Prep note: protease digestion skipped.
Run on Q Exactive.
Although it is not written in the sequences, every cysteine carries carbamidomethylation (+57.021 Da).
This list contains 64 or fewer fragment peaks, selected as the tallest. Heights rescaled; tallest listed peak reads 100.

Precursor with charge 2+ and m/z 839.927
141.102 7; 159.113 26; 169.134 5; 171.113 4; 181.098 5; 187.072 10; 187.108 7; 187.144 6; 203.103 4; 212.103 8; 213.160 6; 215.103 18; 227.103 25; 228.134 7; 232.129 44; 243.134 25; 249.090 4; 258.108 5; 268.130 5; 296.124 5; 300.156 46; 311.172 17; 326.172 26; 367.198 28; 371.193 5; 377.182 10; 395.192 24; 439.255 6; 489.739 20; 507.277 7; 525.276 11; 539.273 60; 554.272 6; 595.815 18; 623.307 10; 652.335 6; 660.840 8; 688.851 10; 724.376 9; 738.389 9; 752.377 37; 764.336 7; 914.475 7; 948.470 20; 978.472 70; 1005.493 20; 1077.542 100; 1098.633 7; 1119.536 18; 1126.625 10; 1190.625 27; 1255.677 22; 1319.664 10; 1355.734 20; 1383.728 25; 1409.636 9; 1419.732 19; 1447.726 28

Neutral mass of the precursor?
In daltons, 1677.839, from (m/z − 1.00728) × 2.

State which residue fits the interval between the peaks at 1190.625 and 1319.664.
A residue mass of 129.043, that of glutamate (E), matches the observed gap of 129.039.

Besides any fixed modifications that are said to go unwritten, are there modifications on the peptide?
Yes, the peptide carries oxidation on M5.

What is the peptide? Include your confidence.
TIRYM[Oxidation]APEVLEGAVN
Match confidence: secure

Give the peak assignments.
* 171.113 = int(AV)
* 187.072 = int(EG)
* 187.144 = a_2
* 213.160 = int(VL)
* 215.103 = y_2-NH3
* 227.103 = int(PE)
* 228.134 = int(GAV)
* 232.129 = y_2
* 243.134 = int(LE)
* 258.108 = int(EGA)
* 300.156 = int(LEG)
* 326.172 = int(PEV)
* 371.193 = int(LEGA)
* 439.255 = int(PEVL)
* 489.739 = b_8++
* 539.273 = b_9++
* 595.815 = b_10++
* 688.851 = b_12++
* 724.376 = a_6
* 752.377 = b_6
* 914.475 = b_8-CH4SO
* 978.472 = b_8
* 1077.542 = b_9
* 1126.625 = b_10-CH4SO
* 1190.625 = b_10
* 1319.664 = b_11
* 1383.728 = b_13-CH4SO
* 1419.732 = a_13
* 1447.726 = b_13